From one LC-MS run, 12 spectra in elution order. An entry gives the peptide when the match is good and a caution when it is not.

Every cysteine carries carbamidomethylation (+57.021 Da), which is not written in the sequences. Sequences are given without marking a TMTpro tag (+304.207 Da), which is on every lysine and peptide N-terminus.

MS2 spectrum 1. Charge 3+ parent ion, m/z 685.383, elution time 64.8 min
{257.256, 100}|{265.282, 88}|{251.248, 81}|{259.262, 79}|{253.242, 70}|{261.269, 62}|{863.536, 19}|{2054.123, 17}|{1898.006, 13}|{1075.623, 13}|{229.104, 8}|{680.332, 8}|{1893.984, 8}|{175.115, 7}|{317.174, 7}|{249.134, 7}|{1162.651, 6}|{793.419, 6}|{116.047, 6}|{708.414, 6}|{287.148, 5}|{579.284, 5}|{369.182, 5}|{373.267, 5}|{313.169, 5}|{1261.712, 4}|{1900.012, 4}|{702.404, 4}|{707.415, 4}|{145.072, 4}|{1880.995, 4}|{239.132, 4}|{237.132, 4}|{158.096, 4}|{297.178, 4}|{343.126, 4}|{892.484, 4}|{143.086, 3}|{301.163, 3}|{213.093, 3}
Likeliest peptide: NCTIVSPDAGGAKR
Confidence: 0.90
Competing matches: -
Peak labels: [(863.536, "y6"), (2054.123, "prec"), (1075.623, "y8"), (680.332, "b3"), (1162.651, "y9"), (793.419, "b4"), (579.284, "b2"), (1261.712, "y10"), (892.484, "b5")]

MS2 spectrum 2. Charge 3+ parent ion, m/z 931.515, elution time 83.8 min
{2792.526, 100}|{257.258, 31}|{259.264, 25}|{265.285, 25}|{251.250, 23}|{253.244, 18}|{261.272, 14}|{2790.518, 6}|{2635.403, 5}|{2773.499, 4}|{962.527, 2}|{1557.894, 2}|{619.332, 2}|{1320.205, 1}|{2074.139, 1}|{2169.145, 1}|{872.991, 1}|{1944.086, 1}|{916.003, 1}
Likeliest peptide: DQAVMISGESGAGKTEATK
Confidence: 0.60
Competing matches: -
Peak labels: [(2792.526, "prec"), (962.527, "b6"), (1557.894, "y10"), (619.332, "b3"), (1944.086, "y14"), (916.003, "y13++")]

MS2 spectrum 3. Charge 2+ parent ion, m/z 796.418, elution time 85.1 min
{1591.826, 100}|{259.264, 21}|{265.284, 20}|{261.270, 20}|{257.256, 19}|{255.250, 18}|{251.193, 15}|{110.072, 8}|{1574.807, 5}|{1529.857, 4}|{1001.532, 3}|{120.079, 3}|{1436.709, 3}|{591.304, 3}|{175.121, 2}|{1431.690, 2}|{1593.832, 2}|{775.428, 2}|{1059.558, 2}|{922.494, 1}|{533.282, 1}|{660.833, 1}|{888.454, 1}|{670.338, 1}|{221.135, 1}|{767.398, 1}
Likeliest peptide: GNDIAFHFNPR
Confidence: 0.90
Competing matches: -
Peak labels: [(1591.826, "prec"), (110.072, "imm H"), (1001.532, "y8"), (120.079, "imm F"), (591.304, "b3"), (175.121, "y1"), (775.428, "b5"), (1059.558, "b7"), (922.494, "b6"), (533.282, "y4"), (660.833, "b9++"), (888.454, "y7"), (670.338, "y5")]

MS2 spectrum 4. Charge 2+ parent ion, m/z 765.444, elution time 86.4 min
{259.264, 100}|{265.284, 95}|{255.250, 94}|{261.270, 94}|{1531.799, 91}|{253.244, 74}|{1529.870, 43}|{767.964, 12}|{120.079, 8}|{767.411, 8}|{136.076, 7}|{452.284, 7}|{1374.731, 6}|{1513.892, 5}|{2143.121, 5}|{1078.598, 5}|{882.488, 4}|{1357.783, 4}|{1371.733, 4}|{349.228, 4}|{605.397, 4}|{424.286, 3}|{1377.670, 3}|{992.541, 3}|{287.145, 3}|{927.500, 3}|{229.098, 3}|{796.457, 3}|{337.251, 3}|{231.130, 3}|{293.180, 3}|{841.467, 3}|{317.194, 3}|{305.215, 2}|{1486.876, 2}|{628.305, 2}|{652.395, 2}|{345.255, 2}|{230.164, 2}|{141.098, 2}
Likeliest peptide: FPVTENSK
Confidence: 0.90
Competing matches: -
Peak labels: [(120.079, "imm F"), (452.284, "b1"), (882.488, "y5"), (424.286, "a1"), (992.541, "b6"), (305.215, "intact tag"), (652.395, "y3")]

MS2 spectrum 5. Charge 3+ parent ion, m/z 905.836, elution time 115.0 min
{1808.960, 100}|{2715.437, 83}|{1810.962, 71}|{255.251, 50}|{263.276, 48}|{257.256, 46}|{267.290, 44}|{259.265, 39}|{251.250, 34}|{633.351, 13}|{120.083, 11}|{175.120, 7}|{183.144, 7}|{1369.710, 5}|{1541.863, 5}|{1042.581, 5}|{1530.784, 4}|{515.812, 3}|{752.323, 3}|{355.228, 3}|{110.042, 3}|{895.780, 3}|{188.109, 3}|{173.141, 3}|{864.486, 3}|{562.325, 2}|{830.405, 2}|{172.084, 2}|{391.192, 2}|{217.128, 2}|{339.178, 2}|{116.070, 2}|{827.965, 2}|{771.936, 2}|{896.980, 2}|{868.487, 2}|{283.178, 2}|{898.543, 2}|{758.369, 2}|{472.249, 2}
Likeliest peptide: QEAPPSFLPPEASQLKPDR
Confidence: 0.90
Competing matches: -
Peak labels: [(633.351, "b3"), (120.083, "imm F"), (175.120, "y1"), (1541.863, "y11"), (562.325, "b2"), (827.965, "y12++")]

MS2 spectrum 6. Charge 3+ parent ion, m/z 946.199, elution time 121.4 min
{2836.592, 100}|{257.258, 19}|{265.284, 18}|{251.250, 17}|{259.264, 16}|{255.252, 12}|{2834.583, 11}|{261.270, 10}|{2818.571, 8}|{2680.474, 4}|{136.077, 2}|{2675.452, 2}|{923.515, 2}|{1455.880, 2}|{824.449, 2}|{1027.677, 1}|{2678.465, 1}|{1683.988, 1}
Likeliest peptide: GADYLVTEVENGGSLGSKK
Confidence: 0.90
Competing matches: -
Peak labels: [(2836.592, "prec"), (136.077, "imm Y"), (923.515, "b6"), (1455.880, "y9"), (824.449, "b5"), (1027.677, "y4"), (1683.988, "y11")]

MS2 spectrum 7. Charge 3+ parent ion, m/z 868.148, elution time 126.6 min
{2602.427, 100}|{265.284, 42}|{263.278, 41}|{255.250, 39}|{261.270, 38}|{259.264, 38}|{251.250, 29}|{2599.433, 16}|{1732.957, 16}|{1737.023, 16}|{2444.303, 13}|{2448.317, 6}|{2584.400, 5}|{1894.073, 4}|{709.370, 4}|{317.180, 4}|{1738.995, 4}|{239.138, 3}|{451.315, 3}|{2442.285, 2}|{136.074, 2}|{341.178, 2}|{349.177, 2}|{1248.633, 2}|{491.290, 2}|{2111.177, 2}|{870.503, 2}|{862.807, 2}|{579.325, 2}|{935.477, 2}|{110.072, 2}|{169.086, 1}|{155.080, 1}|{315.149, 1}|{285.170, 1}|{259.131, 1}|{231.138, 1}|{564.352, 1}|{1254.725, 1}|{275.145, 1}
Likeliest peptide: WSMPELAEVEENKK
Confidence: 0.90
Competing matches: -
Peak labels: [(2602.427, "prec"), (1894.073, "y11"), (709.370, "b3"), (451.315, "y1"), (1248.633, "b8"), (491.290, "b1"), (935.477, "b5")]

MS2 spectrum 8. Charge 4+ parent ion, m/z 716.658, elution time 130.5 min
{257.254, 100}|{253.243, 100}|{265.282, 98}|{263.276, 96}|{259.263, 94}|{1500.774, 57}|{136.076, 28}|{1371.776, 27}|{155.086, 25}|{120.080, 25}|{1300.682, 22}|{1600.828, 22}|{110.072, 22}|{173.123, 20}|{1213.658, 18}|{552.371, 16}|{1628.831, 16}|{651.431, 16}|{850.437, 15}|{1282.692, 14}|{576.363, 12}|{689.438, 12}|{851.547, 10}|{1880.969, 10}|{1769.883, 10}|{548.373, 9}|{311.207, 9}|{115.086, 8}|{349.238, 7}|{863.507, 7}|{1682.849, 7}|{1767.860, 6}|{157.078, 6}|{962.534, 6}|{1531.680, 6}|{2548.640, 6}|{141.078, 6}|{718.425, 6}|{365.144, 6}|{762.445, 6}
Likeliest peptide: RNQDLAPNSAEQASILSLVTK
Confidence: 0.90
Competing matches: -
Peak labels: [(1500.774, "b11"), (1300.682, "b9"), (1600.828, "a12"), (1213.658, "b8"), (552.371, "y2"), (1628.831, "b12"), (651.431, "y3"), (850.437, "b13++"), (1282.692, "b9-H2O"), (851.547, "y5"), (1769.883, "b14-NH3"), (1682.849, "b13-NH3")]

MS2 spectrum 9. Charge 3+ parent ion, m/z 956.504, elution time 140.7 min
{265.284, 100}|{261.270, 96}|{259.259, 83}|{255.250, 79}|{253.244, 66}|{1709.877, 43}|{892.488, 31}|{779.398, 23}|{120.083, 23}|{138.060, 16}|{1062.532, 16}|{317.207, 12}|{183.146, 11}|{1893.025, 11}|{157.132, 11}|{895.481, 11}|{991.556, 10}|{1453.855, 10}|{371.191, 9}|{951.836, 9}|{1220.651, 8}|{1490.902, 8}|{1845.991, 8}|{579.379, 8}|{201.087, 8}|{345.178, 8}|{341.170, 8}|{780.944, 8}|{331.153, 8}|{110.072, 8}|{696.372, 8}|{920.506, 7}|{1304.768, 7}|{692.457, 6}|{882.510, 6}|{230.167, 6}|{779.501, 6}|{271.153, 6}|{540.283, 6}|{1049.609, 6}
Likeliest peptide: TCNVLVALEQQSPDIAQGVHLDR
Confidence: 0.90
Competing matches: -
Peak labels: [(892.488, "b5"), (779.398, "b4"), (895.481, "y8"), (991.556, "b6"), (1220.651, "y11"), (110.072, "imm H"), (696.372, "y6"), (540.283, "y4")]

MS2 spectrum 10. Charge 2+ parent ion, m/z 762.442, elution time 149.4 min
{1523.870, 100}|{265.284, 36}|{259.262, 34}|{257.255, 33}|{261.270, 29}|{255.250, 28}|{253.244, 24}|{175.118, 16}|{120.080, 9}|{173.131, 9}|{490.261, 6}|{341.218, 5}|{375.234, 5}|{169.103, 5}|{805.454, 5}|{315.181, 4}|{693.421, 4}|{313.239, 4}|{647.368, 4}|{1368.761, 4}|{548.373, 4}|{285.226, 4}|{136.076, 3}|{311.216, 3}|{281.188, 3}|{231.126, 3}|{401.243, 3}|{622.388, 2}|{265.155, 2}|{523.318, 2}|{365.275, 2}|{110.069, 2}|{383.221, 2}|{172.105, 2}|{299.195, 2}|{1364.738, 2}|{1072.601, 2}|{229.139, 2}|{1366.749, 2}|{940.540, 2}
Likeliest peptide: FAVALLDDSIR
Confidence: 0.90
Competing matches: -
Peak labels: [(1523.870, "prec"), (175.118, "y1"), (120.080, "imm F"), (490.261, "y4"), (375.234, "y3"), (693.421, "b4"), (622.388, "b3"), (523.318, "b2"), (1072.601, "y10")]

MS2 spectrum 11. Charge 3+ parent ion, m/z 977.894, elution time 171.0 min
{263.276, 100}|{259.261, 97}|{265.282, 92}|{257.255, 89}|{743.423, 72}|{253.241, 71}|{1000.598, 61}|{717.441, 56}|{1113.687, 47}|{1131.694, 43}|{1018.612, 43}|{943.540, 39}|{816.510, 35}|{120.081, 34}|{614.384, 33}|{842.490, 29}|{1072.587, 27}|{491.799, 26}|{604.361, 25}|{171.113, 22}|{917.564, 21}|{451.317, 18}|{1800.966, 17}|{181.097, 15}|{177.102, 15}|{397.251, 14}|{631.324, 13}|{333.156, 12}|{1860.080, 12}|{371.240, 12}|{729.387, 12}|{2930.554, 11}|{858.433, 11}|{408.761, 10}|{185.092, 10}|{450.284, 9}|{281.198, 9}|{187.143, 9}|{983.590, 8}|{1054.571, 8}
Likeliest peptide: LGEIVTTIPTIGFNVETVEYK
Confidence: 0.99
Competing matches: -
Peak labels: [(743.423, "y3"), (1000.598, "b7-H2O"), (717.441, "b4"), (1113.687, "b8-H2O"), (1131.694, "b8"), (1018.612, "b7"), (943.540, "y5"), (816.510, "b5"), (120.081, "imm F"), (614.384, "y2"), (842.490, "y4"), (1072.587, "y6"), (604.361, "b3"), (171.113, "IG internal"), (917.564, "b6"), (451.317, "y1"), (1800.966, "y13"), (1860.080, "b15"), (1054.571, "y6-H2O")]

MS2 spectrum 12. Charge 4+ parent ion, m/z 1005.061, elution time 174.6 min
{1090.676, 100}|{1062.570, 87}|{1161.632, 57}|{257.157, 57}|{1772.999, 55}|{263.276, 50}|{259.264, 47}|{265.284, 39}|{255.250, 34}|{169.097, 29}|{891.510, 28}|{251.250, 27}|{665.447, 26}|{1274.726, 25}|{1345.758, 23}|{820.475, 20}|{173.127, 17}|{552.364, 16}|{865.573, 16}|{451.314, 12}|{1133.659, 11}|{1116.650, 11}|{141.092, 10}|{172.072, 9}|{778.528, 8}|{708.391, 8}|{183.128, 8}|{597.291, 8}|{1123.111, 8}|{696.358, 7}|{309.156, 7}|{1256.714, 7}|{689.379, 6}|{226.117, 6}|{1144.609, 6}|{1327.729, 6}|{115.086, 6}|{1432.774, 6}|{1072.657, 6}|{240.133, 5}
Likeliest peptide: EATTLANGVLASLNLPAAIEDVSGDTVPQSILTK
Confidence: 0.90
Competing matches: -
Peak labels: [(1090.676, "y7"), (1062.570, "b8"), (1161.632, "b9"), (1772.999, "b15"), (169.097, "PA internal"), (891.510, "b6"), (665.447, "y3"), (1274.726, "b10"), (1345.758, "b11"), (820.475, "b5"), (552.364, "y2"), (865.573, "y5"), (451.314, "y1"), (172.072, "NG internal"), (778.528, "y4"), (1123.111, "y19++"), (1256.714, "b10-H2O"), (689.379, "b4-H2O"), (226.117, "PQ internal"), (1144.609, "b9-NH3"), (1327.729, "b11-H2O"), (1432.774, "b12"), (1072.657, "y7-H2O"), (240.133, "PAA internal")]

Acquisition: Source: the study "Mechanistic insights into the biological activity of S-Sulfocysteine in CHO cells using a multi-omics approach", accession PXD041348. The sample derives from Cricetulus griseus. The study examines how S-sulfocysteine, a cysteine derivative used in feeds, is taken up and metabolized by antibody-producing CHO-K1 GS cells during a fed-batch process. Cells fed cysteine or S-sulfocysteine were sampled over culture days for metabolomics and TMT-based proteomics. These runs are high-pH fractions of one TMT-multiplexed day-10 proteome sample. Sample conditions: run type: fraction series; strain: CHO-K1 GS; material: cells; extract: tryptic peptides, high pH reversed-phase fraction; fraction: fraction 3. Cleavage enzyme: trypsin. Mass spectrometer: timsTOF Pro.